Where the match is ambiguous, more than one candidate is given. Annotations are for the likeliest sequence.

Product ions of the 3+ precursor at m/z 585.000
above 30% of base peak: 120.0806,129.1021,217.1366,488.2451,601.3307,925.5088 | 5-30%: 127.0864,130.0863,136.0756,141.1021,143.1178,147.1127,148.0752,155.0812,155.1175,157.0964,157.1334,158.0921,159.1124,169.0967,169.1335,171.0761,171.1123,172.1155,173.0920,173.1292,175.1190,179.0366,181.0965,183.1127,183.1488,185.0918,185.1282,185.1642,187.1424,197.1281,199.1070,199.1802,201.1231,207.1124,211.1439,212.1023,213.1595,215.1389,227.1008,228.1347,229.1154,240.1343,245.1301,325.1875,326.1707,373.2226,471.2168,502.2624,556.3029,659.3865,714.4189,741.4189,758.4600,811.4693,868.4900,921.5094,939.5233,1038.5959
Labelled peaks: {"a2": 143.1178, "y1-NH3": 158.0921, "b2": 171.1123, "y1": 175.1190, "int GGP": 212.1023, "b3": 228.1347, "int IGGP": 325.1875, "y4-NH3": 471.2168, "y4": 488.2451, "y5": 601.3307, "y6": 714.4189, "y7": 811.4693, "y8": 868.4900, "y9": 925.5088, "y10": 1038.5959}
Peptide matches:
1) AVGLSRMIGGPILPSER 99%
Calculated mass: 1751.9716 Da
Source protein: Alpha-aminoadipic semialdehyde dehydrogenase (ALDH7A1, P49419)
Protein positions: 157-173
Species: Homo sapiens
Precursor neutral mass: 1751.978 Da
Termini: one end was not made by the enzyme
Order not fixed by the main ion series: A1-V2, L4-M7, P14-E16

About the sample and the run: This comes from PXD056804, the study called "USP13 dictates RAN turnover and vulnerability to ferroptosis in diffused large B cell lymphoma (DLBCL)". The sample originates from Homo sapiens. Sample details: strain: HEK293T; material: cells; genotype: empty vector; medium: DMEM with 10% fetal bovine serum; time: 48 h after transfection. Protein cleavage by trypsin. The peptide ions were fragmented by HCD; the mass spectrometer was Q Exactive.